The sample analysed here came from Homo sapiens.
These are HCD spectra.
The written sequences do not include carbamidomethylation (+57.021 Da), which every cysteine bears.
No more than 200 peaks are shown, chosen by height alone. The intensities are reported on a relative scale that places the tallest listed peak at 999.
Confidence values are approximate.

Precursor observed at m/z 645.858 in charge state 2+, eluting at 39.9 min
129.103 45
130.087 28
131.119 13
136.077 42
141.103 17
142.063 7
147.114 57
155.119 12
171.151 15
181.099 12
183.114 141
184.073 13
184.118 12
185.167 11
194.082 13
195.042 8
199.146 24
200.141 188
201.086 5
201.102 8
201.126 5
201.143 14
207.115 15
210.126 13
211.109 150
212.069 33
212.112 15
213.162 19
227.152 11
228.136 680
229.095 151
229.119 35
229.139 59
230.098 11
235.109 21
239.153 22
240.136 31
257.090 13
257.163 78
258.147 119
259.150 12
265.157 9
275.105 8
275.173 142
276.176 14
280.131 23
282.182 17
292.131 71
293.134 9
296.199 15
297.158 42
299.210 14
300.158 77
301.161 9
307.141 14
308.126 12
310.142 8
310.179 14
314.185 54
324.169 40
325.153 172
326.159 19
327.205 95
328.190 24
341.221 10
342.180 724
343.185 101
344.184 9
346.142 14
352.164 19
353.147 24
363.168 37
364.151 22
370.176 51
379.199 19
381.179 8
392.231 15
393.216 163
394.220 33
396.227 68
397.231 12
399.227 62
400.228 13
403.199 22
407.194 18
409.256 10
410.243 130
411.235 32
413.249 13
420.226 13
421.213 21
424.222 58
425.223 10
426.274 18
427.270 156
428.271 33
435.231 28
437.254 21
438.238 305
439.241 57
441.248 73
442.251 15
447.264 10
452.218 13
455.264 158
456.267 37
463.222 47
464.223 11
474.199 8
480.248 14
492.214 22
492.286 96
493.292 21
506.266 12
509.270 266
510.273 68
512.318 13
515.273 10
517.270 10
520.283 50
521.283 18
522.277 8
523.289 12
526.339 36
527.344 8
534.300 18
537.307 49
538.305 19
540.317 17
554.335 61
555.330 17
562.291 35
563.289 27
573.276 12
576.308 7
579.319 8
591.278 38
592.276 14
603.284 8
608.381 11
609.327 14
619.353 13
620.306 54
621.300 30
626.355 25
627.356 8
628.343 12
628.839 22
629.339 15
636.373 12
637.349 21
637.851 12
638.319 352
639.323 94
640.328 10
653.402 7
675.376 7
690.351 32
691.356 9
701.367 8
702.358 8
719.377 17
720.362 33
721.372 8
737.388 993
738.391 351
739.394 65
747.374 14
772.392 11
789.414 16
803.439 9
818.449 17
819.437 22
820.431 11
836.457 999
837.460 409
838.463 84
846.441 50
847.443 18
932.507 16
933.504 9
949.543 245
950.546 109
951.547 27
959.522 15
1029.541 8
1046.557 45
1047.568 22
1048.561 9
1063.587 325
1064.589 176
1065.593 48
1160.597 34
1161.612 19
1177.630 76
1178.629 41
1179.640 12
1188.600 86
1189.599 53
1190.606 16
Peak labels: 147.11 -> y1 | 275.17 -> y2 | 438.24 -> y3 | 638.32 -> y5 | 737.39 -> y6 | 836.46 -> y7 | 949.54 -> y8 | 1063.59 -> y9 | 1177.63 -> y10 | 228.14 -> b2 | 342.18 -> b3 | 455.26 -> b4 | 554.34 -> b5 | 653.40 -> b6 | 129.10 -> y1-H2O | 130.09 -> y1-NH3 | 257.16 -> y2-H2O | 258.15 -> y2-NH3 | 420.23 -> y3-H2O | 421.21 -> y3-NH3 | 620.31 -> y5-H2O | 719.38 -> y6-H2O | 720.36 -> y6-NH3 | 818.45 -> y7-H2O | 819.44 -> y7-NH3 | 1046.56 -> y9-NH3 | 523.29 -> y9-H2O²⁺ | 1160.60 -> y10-NH3 | 210.13 -> b2-H2O | 211.11 -> b2-NH3 | 324.17 -> b3-H2O | 325.15 -> b3-NH3 | 437.25 -> b4-H2O | 537.31 -> b5-NH3 | 636.37 -> b6-NH3 | 200.14 -> a2 | 314.19 -> a3 | 427.27 -> a4 | 526.34 -> a5 | 637.35 -> precursor-NH3²⁺ | 171.15 -> internal VV-CO | 185.17 -> internal LV-CO | 199.15 -> internal VV | 201.10 -> internal NN-CO | 201.13 -> internal VE-CO | 207.12 -> internal AY-CO | 213.16 -> internal LV | 229.10 -> internal NN | 229.12 -> internal VE | 235.11 -> internal AY | 292.13 -> internal YQ | 300.16 -> internal VEA | 310.18 -> internal VVE-H2O | 327.21 -> internal NLV | 328.19 -> internal VVE | 346.14 -> internal EAY-H2O | 363.17 -> internal AYQ | 364.15 -> internal EAY | 399.23 -> internal VVEA | 426.27 -> internal NLVV | 441.25 -> internal NNLV | 463.22 -> internal VEAY | 492.21 -> internal EAYQ | 136.08 -> imm. Y | 212.11 -> b2-NH3+i | 229.14 -> b2+i | 230.10 -> internal NN+i | 259.15 -> y2-NH3+i | 276.18 -> y2+i | 293.13 -> internal YQ+i | 301.16 -> internal VEA+i | 326.16 -> b3-NH3+i | 343.19 -> b3+i | 400.23 -> internal VVEA+i | 428.27 -> a4+i | 439.24 -> y3+i | 442.25 -> internal NNLV+i | 456.27 -> b4+i | 464.22 -> internal VEAY+i | 527.34 -> a5+i | 637.85 -> precursor-NH3²⁺+i | 639.32 -> y5+i | 640.33 -> y5+2i | 721.37 -> y6-NH3+i | 738.39 -> y6+i | 739.39 -> y6+2i | 837.46 -> y7+i | 838.46 -> y7+2i | 950.55 -> y8+i | 951.55 -> y8+2i | 1047.57 -> y9-NH3+i | 1064.59 -> y9+i | 1065.59 -> y9+2i | 1178.63 -> y10+i | 1179.64 -> y10+2i
Sequences that fit:
  LNNLVVEAYQK	firm, 99%
Monoisotopic mass: 1289.6980 Da | Organism: Homo sapiens | Measured neutral mass: 1289.701 Da